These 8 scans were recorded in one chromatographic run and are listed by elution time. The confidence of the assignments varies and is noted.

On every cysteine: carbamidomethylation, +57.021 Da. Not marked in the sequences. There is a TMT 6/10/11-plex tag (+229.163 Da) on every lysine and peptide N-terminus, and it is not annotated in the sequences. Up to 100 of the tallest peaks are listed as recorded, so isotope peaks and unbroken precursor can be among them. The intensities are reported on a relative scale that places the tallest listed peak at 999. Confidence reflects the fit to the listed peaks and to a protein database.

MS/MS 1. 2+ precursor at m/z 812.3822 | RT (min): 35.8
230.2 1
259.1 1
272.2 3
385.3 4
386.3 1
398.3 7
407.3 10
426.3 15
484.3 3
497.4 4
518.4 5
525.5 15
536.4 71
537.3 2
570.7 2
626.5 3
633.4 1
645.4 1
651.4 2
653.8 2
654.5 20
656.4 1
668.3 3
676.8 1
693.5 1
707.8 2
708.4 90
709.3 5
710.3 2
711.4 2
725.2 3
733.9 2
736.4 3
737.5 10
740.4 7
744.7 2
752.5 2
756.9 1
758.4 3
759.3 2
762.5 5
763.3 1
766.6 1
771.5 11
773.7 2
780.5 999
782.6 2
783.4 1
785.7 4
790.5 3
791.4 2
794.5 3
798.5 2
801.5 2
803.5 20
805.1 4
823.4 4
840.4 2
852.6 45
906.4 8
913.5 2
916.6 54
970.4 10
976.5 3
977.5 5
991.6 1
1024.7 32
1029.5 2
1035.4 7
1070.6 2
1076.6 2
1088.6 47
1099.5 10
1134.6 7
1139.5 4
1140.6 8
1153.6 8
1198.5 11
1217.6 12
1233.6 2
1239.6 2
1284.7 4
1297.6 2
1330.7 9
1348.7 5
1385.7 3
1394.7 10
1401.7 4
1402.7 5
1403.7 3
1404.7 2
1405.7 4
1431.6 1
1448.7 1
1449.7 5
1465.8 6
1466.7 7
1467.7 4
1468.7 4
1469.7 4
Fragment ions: [(536.4, "y4"), (537.3, "y4 13C"), (708.4, "y6"), (709.3, "y6 13C"), (803.5, "precursor-H2O 2+"), (916.6, "b6"), (1088.6, "b8")]
Plausible peptides: {"PVVEM[Oxidation]DGDEMTR": "firm, 99%"}
Molecular formula: C63[13C]4H111N16[15N]O25S2 | Calculated monoisotopic mass: 1622.7483 Da | Bond coverage: 2 of 11 | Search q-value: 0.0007

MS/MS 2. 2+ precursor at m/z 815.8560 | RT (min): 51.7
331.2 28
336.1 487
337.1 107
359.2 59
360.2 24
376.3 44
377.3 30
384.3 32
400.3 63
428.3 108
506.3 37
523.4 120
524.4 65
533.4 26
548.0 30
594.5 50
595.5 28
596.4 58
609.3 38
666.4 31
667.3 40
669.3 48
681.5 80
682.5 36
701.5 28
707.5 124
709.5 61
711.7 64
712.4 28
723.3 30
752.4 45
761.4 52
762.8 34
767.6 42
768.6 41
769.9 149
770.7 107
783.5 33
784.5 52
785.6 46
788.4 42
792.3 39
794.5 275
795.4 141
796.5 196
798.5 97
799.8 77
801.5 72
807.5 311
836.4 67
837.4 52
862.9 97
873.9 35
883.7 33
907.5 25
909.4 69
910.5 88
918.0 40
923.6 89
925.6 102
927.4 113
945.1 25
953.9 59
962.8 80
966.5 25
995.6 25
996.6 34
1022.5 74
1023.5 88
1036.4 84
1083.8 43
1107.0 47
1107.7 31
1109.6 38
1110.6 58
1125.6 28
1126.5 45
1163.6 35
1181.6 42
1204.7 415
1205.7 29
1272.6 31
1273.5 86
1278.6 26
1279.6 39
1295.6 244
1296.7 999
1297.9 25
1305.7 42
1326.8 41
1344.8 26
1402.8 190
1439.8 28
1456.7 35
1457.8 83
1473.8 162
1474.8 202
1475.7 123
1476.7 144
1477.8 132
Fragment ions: [(331.2, "a1"), (359.2, "b1"), (506.3, "b2"), (666.4, "b3"), (836.4, "y7"), (910.5, "b5"), (1023.5, "b6"), (1110.6, "b7"), (1163.6, "b8-H2O"), (1181.6, "b8"), (1272.6, "y10"), (1278.6, "b9-H2O"), (1279.6, "b9-NH3"), (1296.7, "b9"), (1456.7, "b10")]
Plausible peptides: {"EFCEN[Deamidated]LSADCR": "good, 90%"}
Molecular formula: C63[13C]4H104N17[15N]O25S2 | Calculated monoisotopic mass: 1629.6966 Da | Bond coverage: 10 of 10

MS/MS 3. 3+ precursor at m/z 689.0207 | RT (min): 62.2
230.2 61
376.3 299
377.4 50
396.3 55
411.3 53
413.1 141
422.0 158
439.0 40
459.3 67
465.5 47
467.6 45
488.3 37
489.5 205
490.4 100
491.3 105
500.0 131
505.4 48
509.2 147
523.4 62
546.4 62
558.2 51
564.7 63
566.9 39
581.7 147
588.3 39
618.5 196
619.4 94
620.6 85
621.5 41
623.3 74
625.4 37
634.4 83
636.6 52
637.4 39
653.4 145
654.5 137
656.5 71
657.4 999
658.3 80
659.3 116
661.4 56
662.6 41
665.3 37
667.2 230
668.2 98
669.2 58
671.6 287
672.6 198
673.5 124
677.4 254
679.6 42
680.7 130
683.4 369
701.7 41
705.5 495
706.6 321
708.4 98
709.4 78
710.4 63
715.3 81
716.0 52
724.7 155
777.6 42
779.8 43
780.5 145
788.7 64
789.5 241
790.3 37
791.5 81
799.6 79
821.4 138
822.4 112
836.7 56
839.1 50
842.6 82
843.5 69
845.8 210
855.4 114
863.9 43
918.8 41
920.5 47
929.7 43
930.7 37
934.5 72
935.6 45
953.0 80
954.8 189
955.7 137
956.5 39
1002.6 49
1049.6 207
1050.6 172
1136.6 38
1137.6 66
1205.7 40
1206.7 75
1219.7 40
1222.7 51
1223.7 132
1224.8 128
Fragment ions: [(376.3, "y1"), (377.4, "y1 13C"), (422.0, "y5 2+"), (459.3, "b2-H2O"), (489.5, "y2"), (500.0, "y7-H2O 2+"), (509.2, "y7 2+"), (618.5, "y3"), (619.4, "y3 13C"), (679.6, "y10 2+"), (683.4, "precursor-H2O 3+"), (705.5, "y4"), (708.4, "b4"), (715.3, "b11-H2O 2+ or y11 2+"), (724.7, "b11 2+"), (821.4, "b5"), (842.6, "y5"), (929.7, "y6"), (934.5, "b6"), (935.6, "b6 13C"), (1049.6, "b7"), (1050.6, "b7 13C"), (1136.6, "b8"), (1223.7, "b9"), (1224.8, "b9 13C")]
Plausible peptides: {"CSCALLDSSHSELK": "firm, 99%"}
Molecular formula: C80[13C]8H147N21[15N]2O29S2 | Calculated monoisotopic mass: 2064.0386 Da | Bond coverage: 10 of 13 | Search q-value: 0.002

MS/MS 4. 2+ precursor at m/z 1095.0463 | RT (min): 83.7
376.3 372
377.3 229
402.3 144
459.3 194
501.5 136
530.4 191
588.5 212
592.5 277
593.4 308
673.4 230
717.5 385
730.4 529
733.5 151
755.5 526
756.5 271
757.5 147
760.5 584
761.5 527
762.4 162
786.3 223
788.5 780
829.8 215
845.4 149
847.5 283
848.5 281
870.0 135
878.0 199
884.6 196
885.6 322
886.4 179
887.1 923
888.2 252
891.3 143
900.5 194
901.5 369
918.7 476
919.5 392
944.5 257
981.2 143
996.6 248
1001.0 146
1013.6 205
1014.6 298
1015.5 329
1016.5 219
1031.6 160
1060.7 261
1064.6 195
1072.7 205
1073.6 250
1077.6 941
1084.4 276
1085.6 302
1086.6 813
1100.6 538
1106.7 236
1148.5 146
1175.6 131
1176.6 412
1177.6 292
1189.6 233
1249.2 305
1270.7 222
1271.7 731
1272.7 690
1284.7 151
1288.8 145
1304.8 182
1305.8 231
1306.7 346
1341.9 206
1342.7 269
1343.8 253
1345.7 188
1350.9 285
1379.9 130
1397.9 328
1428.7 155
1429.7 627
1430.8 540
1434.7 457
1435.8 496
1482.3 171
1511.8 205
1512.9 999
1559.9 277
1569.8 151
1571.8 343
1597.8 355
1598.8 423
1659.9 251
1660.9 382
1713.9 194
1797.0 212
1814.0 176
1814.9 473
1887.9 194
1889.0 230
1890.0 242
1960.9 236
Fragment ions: [(376.3, "y1"), (402.3, "b2"), (530.4, "b3"), (592.5, "y3"), (755.5, "y4"), (756.5, "y4 13C"), (760.5, "b5"), (847.5, "b6"), (884.6, "y5"), (900.5, "b7-H2O"), (918.7, "b7"), (944.5, "y14 2+"), (996.6, "y6-NH3"), (1013.6, "y6"), (1084.4, "y7"), (1085.6, "precursor-H2O 2+"), (1175.6, "b9"), (1270.7, "y8"), (1304.8, "b10"), (1341.9, "y9"), (1428.7, "y10"), (1887.9, "y14"), (1889.0, "y14 13C")]
Plausible peptides: {"ATQTESAWAEEYSEK picked at isotope +1": "firm, 99%"}
Molecular formula: C90[13C]8H148N20[15N]2O34 | Calculated monoisotopic mass: 2187.0737 Da | Bond coverage: 12 of 14 | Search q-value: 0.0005

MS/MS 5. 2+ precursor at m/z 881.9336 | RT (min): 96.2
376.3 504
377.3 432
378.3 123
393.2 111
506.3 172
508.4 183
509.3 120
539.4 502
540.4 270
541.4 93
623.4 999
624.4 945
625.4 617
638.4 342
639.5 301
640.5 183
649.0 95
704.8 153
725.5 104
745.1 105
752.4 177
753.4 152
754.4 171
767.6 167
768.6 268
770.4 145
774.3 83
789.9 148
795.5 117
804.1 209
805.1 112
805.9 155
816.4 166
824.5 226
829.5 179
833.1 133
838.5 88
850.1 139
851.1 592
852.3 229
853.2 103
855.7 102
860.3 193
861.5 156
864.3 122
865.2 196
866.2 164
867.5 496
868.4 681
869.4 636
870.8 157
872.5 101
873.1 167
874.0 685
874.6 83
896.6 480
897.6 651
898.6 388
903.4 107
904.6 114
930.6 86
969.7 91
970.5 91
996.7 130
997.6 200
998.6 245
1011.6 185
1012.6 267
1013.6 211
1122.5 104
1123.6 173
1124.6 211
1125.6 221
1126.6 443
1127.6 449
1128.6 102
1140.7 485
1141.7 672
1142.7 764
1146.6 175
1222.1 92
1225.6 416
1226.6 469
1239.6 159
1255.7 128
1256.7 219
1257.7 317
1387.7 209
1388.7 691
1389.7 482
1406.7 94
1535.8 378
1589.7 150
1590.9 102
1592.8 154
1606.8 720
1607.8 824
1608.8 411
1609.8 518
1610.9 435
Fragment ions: [(376.3, "y1"), (506.3, "y6 2+"), (508.4, "b2"), (539.4, "y2"), (623.4, "b3"), (638.4, "y3"), (752.4, "b4"), (767.6, "y4"), (867.5, "b5"), (873.1, "precursor-H2O 2+"), (896.6, "y5"), (1011.6, "y6"), (1123.6, "y7-NH3"), (1125.6, "b7"), (1140.7, "y7"), (1255.7, "y8"), (1387.7, "b9")]
Plausible peptides: {"FMDEDEEVYK": "firm, 99%"}
Molecular formula: C73[13C]8H121N13[15N]2O26S | Calculated monoisotopic mass: 1761.8537 Da | Bond coverage: 8 of 9 | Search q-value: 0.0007

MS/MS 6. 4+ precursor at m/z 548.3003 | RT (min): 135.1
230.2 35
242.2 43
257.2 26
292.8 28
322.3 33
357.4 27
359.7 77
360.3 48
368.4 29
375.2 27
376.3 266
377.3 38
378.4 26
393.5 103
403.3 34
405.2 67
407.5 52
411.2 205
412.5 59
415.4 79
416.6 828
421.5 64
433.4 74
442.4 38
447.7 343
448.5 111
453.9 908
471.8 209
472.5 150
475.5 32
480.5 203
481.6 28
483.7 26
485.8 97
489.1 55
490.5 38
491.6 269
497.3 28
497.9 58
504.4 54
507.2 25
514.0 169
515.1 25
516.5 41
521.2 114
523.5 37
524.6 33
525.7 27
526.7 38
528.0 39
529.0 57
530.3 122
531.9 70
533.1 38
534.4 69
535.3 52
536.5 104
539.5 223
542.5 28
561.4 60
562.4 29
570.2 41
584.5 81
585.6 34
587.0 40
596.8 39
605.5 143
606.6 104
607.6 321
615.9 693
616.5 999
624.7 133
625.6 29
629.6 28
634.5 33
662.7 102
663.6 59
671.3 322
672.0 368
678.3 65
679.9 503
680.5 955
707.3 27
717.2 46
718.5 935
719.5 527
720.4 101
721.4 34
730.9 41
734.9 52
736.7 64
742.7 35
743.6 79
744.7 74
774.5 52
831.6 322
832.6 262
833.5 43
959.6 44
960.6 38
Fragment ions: [(376.3, "y1"), (411.2, "y8 3+"), (453.9, "y9 3+"), (480.5, "b6 2+"), (490.5, "b2"), (491.6, "y10 3+"), (584.5, "y3"), (585.6, "y3 13C"), (605.5, "b3"), (615.9, "y8 2+"), (624.7, "b8 2+"), (679.9, "y9 2+"), (718.5, "b4"), (719.5, "b4 13C"), (831.6, "b5"), (959.6, "b6")]
Plausible peptides: {"FIDLLQQCTQEHAK picked at isotope +1": "firm, 99%"}
Molecular formula: C91[13C]8H159N23[15N]2O28S | Calculated monoisotopic mass: 2188.1716 Da | Bond coverage: 8 of 13 | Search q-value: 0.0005

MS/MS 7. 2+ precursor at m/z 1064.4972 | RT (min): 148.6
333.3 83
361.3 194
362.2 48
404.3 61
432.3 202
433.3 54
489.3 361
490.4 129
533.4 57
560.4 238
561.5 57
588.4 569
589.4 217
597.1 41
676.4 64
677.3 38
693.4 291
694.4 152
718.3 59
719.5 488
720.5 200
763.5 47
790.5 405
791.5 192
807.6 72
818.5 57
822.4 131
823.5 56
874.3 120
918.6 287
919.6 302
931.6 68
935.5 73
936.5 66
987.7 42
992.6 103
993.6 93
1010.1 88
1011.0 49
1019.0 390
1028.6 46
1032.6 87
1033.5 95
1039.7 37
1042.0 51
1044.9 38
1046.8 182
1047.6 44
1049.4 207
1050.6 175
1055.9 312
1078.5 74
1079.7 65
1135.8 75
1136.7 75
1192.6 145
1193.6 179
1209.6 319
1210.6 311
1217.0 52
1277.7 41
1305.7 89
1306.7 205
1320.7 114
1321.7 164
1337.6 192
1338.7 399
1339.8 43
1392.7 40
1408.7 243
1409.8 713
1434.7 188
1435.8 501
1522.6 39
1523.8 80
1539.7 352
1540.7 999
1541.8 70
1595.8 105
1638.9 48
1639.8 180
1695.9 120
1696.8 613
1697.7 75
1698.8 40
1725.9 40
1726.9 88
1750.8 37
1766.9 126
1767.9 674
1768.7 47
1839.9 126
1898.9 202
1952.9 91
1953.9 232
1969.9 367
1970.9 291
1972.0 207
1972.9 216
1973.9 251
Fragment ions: [(333.3, "a1"), (361.3, "b1"), (362.2, "b1 13C"), (404.3, "a2"), (432.3, "b2"), (433.3, "b2 13C"), (489.3, "b3"), (490.4, "b3 13C"), (533.4, "y4"), (560.4, "a4"), (588.4, "b4"), (589.4, "b4 13C"), (676.4, "y5-NH3"), (693.4, "y5"), (694.4, "y5 13C"), (719.5, "b5"), (720.5, "b5 13C"), (790.5, "b6"), (791.5, "b6 13C"), (822.4, "y6"), (823.5, "y6 13C"), (918.6, "y7-NH3"), (919.6, "b7"), (935.5, "y7"), (992.6, "y8"), (1032.6, "y9-NH3"), (1055.9, "precursor-H2O 2+"), (1192.6, "y10-NH3"), (1193.6, "b10"), (1209.6, "y10"), (1306.7, "b11"), (1320.7, "y11-H2O"), (1321.7, "y11-NH3"), (1338.7, "y11"), (1339.8, "y11 13C"), (1392.7, "y12-NH3"), (1409.8, "y12"), (1435.8, "b12"), (1522.6, "y13-H2O"), (1523.8, "y13-NH3"), (1540.7, "y13"), (1541.8, "y13 13C"), (1595.8, "b13"), (1639.8, "y14"), (1696.8, "y15"), (1697.7, "y15 13C"), (1726.9, "b14"), (1750.8, "y16-NH3"), (1767.9, "y16"), (1768.7, "y16 13C"), (1839.9, "b15"), (1953.9, "b16")]
Plausible peptides: {"MAGVMAQ[Deamidated]CGGLECMLNR": "fair, 80%", "MAGVMAQCGGLECMLNR picked at isotope +1": "speculative, 5%", "none of these": "speculative, 15%"}
Deamidation and a 13C precursor both add about 1 Da.

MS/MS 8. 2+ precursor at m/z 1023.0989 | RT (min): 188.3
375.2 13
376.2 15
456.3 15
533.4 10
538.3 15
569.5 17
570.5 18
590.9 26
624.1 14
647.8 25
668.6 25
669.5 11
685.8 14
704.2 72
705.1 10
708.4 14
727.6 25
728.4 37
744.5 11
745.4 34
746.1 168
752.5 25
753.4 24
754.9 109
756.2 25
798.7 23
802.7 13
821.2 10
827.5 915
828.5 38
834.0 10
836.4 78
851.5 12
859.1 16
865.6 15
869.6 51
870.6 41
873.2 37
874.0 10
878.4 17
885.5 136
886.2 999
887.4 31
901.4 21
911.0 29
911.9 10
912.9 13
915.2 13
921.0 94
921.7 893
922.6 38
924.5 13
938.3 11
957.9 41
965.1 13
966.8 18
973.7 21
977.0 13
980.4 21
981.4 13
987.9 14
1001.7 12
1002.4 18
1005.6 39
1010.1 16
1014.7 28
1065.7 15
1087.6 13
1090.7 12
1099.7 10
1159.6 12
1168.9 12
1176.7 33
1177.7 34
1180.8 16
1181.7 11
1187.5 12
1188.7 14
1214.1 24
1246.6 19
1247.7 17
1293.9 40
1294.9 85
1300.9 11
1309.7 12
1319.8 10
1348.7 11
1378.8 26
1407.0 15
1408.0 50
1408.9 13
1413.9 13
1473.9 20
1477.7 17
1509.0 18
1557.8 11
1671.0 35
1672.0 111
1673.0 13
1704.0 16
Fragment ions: [(668.6, "b4"), (669.5, "b4 13C"), (727.6, "a5"), (752.5, "y6"), (869.6, "b6"), (980.4, "y8"), (981.4, "y8 13C"), (1176.7, "y10"), (1293.9, "b10"), (1378.8, "a11"), (1671.0, "b13")]
Plausible peptides: {"LLIVSNPVDILTYVAW": "fair, 75%", "LIIVSNPVDILTYVAW": "speculative, 15%"}
Leucine and isoleucine cannot be told apart here.

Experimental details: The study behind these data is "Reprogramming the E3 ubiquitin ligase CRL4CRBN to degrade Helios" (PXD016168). Organism(s): Homo sapiens. Conditions of this sample: run type: fraction series; strain: Jurkat; material: cells; health: T-cell acute lymphoblastic leukemia cell line; time: 4 hours; tmt channels: vehicle (DMSO) x3, ALV1 1 µM, ALV2 1 µM; fraction: 16. Protease: trypsin. For these measurements the instrument was Orbitrap Fusion Lumos and fragmentation was done by CID. Fragment m/z values are accurate only to about 0.5.